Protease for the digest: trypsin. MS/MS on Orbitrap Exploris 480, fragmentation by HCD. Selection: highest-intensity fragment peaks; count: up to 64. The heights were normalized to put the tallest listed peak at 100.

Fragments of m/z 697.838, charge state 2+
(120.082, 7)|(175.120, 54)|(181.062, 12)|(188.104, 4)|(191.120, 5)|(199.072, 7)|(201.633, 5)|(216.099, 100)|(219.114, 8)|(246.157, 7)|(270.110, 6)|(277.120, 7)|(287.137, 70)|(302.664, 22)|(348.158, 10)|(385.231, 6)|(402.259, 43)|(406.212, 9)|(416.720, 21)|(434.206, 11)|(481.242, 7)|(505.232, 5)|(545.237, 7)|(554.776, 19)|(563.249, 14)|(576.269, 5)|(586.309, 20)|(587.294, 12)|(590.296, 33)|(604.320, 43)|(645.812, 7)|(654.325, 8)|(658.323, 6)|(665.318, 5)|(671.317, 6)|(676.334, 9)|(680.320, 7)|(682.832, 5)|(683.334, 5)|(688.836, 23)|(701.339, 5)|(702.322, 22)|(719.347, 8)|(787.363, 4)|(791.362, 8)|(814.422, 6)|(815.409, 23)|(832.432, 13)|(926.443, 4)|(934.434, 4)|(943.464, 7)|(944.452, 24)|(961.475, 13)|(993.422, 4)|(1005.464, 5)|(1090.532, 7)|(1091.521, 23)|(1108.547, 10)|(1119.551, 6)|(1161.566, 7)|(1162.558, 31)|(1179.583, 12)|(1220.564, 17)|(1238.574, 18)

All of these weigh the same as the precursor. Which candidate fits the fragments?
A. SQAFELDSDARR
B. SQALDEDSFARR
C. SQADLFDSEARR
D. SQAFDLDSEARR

Answer: A
Ion matches (b and y): 21 for A, 11 for B, 11 for C and 14 for D.

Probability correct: 99%
Marked peaks:
* 120.082 = imm F
* 175.120 = y1
* 188.104 = a2
* 191.120 = int. AF-CO
* 199.072 = b2-NH3
* 216.099 = b2
* 219.114 = int. AF
* 270.110 = b3-NH3
* 277.120 = int. FE
* 287.137 = b3
* 348.158 = int. AFE
* 385.231 = y3-NH3
* 402.259 = y3
* 406.212 = a4
* 416.720 = y7²⁺
* 434.206 = b4
* 481.242 = y8²⁺
* 505.232 = int. FELD
* 545.237 = b5-H2O
* 554.776 = y9²⁺
* 563.249 = b5
* 586.309 = y5-H2O
* 587.294 = y5-NH3
* 590.296 = y10²⁺
* 604.320 = y5
* 645.812 = y11-NH3²⁺
* 654.325 = y11²⁺
* 658.323 = b6-H2O
* 676.334 = b6
* 688.836 = p-H2O²⁺
* 701.339 = y6-H2O
* 702.322 = y6-NH3
* 719.347 = y6
* 791.362 = b7
* 814.422 = y7-H2O
* 815.409 = y7-NH3
* 832.432 = y7
* 943.464 = y8-H2O
* 944.452 = y8-NH3
* 961.475 = y8
* 993.422 = b9
* 1090.532 = y9-H2O
* 1091.521 = y9-NH3
* 1108.547 = y9
* 1161.566 = y10-H2O
* 1162.558 = y10-NH3
* 1179.583 = y10
* 1220.564 = b11